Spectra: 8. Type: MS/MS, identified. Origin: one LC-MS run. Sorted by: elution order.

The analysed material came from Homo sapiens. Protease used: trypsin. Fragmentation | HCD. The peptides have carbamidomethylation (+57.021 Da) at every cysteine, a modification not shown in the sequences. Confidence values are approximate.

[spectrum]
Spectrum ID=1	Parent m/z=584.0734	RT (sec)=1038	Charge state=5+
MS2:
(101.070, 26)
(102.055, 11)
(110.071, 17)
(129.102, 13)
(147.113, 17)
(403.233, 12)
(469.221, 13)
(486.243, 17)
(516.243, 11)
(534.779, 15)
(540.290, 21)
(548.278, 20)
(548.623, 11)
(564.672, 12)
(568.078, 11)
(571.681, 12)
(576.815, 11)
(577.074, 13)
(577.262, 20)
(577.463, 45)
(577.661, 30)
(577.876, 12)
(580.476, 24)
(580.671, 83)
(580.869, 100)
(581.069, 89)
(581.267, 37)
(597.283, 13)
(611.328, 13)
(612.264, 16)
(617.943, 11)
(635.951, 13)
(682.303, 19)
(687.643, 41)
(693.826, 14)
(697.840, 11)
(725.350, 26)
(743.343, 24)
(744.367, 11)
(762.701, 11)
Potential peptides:
1) QNRSQEIDDHQHEM[+15.9949]SVLQNAHQQK [90%]
Calculated monoisotopic mass: 2915.3329 Da
Stretches of unproven order: Q1-S4, Q5-E6, D8-H10, Q11-M14, S15-N19
Peak annotations: 147.11 [y1 +K]; 403.23 [y3 +QQ]; 540.29 [y4 +H]; 611.33 [y5 +A]; 576.82 [y10++]; 687.64 [y17+++]; 725.35 [y18+++ +I]; 486.24 [b4]; 743.34 [b6 +QE]; 612.26 [b10++]; 129.10 [y1-H2O]; 469.22 [b4-NH3]; 597.28 [b5-NH3]; 101.07 [a1]; 580.48 [precursor-H2O^5]; 580.67 [precursor-NH3^5]; 102.06 [immonium E]; 110.07 [immonium H]; 580.87 [precursor-NH3^5 isotope]; 581.07 [precursor-NH3^5 2nd isotope]; 581.27 [precursor-NH3^5 3rd isotope]

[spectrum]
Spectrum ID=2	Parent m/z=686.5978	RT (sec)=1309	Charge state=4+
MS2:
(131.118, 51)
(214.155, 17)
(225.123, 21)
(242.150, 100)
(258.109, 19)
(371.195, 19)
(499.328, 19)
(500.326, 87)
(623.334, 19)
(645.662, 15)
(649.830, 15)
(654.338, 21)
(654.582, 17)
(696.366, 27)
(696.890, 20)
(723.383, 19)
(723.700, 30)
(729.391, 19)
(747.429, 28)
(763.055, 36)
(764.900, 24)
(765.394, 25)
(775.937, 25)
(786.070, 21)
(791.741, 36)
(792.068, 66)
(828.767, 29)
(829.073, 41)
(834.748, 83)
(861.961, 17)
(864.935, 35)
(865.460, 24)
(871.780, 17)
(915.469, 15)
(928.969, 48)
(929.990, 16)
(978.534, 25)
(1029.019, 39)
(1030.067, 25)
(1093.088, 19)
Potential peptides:
1) LQESTQTVQSLHGSSRALSNSNRDK [90%]
Calculated monoisotopic mass: 2742.3645 Da
Stretches of unproven order: L1-Q2, S4-Q6, T7-V8, S10-H12, G13-K25
Peak annotations: 696.37 [y13++]; 864.94 [y16++ +SLH]; 928.97 [y17++ +Q]; 1029.02 [y19++ +TV]; 791.74 [y22+++ +STQ]; 834.75 [y23+++ +E]; 242.15 [b2 +LQ]; 371.20 [b3 +E]; 915.47 [y8-H2O]; 225.12 [b2-NH3]; 214.16 [a2]; 792.07 [y22+++ isotope]

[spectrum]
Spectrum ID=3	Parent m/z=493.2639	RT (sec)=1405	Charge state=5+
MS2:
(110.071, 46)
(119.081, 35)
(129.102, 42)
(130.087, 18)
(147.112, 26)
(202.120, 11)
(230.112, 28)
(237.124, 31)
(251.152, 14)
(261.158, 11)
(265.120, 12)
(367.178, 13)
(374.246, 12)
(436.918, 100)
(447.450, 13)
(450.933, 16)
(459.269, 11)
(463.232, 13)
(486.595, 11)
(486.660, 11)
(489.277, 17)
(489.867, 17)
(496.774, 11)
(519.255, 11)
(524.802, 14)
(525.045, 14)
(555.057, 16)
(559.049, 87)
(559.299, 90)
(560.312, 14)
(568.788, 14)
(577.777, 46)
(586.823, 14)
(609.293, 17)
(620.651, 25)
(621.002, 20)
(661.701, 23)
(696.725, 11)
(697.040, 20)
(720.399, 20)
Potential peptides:
1) TQHLSAARSSDLRLQTHADLNK [90%]
Calculated monoisotopic mass: 2461.2786 Da
Stretches of unproven order: T1-Q2, L4-D11, L12-H17, A18-D19
Peak annotations: 147.11 [y1 +K]; 261.16 [y2 +N]; 374.25 [y3 +L]; 560.31 [y5 +AD]; 436.92 [y11+++]; 230.11 [b2 +TQ]; 367.18 [b3 +H]; 577.78 [b11++]; 129.10 [y1-H2O]; 130.09 [y1-NH3]; 463.23 [b4-NH3]; 202.12 [a2]; 489.87 [precursor-NH3^5]; 110.07 [immonium H]

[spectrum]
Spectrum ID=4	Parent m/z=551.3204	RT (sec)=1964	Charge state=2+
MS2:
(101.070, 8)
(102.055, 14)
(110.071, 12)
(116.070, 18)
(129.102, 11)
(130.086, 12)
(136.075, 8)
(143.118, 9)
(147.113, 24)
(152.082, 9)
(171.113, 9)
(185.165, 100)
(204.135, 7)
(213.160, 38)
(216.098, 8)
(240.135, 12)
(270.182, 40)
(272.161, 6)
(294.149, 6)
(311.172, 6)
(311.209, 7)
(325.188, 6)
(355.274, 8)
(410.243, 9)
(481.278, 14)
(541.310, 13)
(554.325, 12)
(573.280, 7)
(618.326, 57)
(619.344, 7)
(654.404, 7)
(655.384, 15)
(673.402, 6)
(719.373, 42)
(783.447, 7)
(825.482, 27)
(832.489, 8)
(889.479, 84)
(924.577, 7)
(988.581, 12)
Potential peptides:
1) LVGITPQVM[+15.9949]K [99%]
Calculated monoisotopic mass: 1100.6264 Da
Stretches of unproven order: L1-V2, P6-V8
Peak annotations: 147.11 [y1 +K]; 294.15 [y2 +M[+15.9949]]; 618.33 [y5 +PQV]; 719.37 [y6 +T]; 889.48 [y8 +GI]; 213.16 [b2 +LV]; 270.18 [b3 +G]; 129.10 [y1-H2O]; 130.09 [y1-NH3]; 825.48 [y8-CH4SO]; 185.17 [a2]; 143.12 [int(GI-CO)]; 171.11 [int(GI)]; 272.16 [int(GIT)]; 325.19 [int(PQV)]; 101.07 [immonium Q]

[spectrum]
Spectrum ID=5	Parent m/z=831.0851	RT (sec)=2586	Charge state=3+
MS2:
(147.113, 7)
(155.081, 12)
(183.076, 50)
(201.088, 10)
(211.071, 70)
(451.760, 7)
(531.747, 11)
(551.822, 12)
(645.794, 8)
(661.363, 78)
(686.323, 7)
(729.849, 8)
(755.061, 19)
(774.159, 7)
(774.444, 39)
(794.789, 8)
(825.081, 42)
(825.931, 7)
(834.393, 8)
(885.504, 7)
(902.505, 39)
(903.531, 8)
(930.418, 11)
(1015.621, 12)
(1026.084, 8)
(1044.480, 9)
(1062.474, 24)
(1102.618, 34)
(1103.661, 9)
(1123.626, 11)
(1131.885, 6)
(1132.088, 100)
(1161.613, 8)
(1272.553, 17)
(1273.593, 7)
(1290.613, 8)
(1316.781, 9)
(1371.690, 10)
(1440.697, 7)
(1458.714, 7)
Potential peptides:
1) [+42.0106]-DAPDHQELNLDVSLQLPSRSSK [90%]
Calculated monoisotopic mass: 2490.2350 Da
Stretches of unproven order: D1-A2, P3-D11, S13-L14, P17-S21
Peak annotations: 147.11 [y1 +K]; 661.36 [y6]; 774.44 [y7 +L]; 902.51 [y8 +Q]; 451.76 [y8++]; 1102.62 [y10 +SL]; 551.82 [y10++]; 1132.09 [y20++]; 755.06 [y20+++]; 645.79 [b11++]; 211.07 [b2-H2O]; 1272.55 [b11-H2O]; 686.32 [b12-H2O++]; 201.09 [a2]; 825.08 [precursor-H2O+++]

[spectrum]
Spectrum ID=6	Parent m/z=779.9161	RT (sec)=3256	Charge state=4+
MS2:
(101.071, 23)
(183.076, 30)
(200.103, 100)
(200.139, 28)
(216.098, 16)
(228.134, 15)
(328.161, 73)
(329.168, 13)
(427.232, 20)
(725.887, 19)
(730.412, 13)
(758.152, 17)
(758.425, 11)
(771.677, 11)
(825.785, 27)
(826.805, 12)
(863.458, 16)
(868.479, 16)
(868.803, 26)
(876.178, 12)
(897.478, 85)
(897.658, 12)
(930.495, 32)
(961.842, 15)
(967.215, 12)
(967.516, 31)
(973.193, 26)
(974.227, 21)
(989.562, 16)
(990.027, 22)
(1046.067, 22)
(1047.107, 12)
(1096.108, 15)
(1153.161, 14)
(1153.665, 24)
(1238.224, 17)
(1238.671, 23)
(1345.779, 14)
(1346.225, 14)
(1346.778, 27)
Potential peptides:
1) AQQVSQGLDVLTAKVENAARKLEAM[+15.9949]TNSK [90%]
Calculated monoisotopic mass: 3115.6296 Da
Stretches of unproven order: A1-Q2, G7-V10, L11-N27, S28-K29
Peak annotations: 1046.07 [y19++]; 825.79 [y23+++]; 868.48 [y24+++ +Q]; 897.48 [y25+++ +S]; 930.50 [y26+++ +V]; 973.19 [y27+++ +Q]; 200.10 [b2 +AQ]; 328.16 [b3 +Q]; 427.23 [b4 +V]; 961.84 [b27+++]; 183.08 [b2-NH3]; 1096.11 [b21-NH3++]; 200.14 [int(AK)]; 216.10 [int(SQ)]; 228.13 [int(QV)]; 101.07 [immonium Q]

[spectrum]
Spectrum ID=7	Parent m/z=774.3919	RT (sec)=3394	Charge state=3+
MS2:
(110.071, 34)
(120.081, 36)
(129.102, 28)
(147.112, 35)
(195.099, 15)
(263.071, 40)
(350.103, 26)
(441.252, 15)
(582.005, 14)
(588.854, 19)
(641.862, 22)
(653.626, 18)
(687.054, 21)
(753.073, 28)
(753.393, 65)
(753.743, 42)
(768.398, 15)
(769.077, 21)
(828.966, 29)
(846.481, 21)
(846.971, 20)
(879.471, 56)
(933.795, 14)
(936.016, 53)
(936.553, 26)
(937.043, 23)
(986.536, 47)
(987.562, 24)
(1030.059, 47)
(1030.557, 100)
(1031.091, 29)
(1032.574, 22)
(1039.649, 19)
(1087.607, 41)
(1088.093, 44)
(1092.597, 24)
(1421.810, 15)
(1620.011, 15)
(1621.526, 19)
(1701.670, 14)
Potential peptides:
1) M[+15.9949]DSTLTASEIRQRFIDFFK [90%]
Calculated monoisotopic mass: 2320.1522 Da
Stretches of unproven order: M1-D2, T6-D16
Peak annotations: 147.11 [y1 +K]; 441.25 [y3 +FF]; 879.47 [y14++]; 936.02 [y15++ +L]; 986.54 [y16++ +T]; 1030.06 [y17++ +S]; 263.07 [b2 +M[+15.9949]D]; 350.10 [b3 +S]; 129.10 [y1-H2O]; 768.40 [precursor-H2O+++]; 120.08 [immonium F]; 1030.56 [y17++ isotope]

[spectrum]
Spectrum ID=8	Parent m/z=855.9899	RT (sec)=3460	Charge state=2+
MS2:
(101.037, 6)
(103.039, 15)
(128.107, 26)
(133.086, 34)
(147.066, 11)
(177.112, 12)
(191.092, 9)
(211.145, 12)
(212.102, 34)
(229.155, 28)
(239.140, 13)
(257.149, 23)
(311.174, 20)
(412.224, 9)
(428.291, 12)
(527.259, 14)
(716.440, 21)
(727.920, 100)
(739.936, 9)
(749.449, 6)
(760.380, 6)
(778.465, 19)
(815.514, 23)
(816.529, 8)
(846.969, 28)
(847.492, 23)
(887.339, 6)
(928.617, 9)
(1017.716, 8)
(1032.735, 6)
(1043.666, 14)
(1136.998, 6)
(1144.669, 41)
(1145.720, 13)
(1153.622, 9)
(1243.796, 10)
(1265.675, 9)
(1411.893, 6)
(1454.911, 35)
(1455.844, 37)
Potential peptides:
1) [+42.0106]-LTPNVTDIVSIARAAK [90%]
Calculated monoisotopic mass: 1709.9676 Da
Stretches of unproven order: L1-T2, P3-V5, T6-I8, S10-K16
Peak annotations: 716.44 [y7]; 815.51 [y8 +V]; 1144.67 [y11 +TDI]; 727.92 [y14++ +PNV]; 257.15 [b2 +[+42.0106]-LT]; 239.14 [b2-H2O]; 128.11 [a1]; 229.16 [a2]; 212.10 [int(PN)]; 311.17 [int(PNV)]